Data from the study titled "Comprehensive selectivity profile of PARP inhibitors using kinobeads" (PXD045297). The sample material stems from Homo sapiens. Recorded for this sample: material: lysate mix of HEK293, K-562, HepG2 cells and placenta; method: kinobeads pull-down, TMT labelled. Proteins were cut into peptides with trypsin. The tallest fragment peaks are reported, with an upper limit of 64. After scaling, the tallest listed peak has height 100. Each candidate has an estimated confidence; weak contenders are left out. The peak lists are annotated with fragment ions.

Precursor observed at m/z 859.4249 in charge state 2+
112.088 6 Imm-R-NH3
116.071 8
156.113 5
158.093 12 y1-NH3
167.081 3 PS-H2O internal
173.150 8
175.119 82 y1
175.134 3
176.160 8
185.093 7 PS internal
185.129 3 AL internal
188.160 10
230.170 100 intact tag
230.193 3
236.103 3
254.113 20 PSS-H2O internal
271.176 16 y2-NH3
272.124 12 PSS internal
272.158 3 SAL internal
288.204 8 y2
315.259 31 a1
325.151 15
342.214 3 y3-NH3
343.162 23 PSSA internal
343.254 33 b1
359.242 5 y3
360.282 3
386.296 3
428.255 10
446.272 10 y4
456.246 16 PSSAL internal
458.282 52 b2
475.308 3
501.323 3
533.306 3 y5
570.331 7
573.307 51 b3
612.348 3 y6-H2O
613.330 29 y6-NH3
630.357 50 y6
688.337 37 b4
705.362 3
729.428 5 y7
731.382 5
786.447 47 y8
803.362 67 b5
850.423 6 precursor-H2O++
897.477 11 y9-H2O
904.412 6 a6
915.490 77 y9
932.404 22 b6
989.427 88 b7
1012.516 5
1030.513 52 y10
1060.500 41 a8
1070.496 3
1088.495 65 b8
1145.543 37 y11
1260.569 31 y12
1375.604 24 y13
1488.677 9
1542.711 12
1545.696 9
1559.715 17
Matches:
* (tmt)-LDDDDEGVPSSALR: confident
Mods: a TMT 6/10/11-plex tag on the N-terminus
Elemental formula: C68[13C]4H117N18[15N]O29
Precursor error: -1.0 ppm
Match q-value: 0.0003
Protein: Cyclin-dependent kinase 5 (CDK5, Q00535)
Protein positions: 37-50
Taxon: Homo sapiens
Observed mass: 1716.835 Da
Residues whose order the peaks leave open: none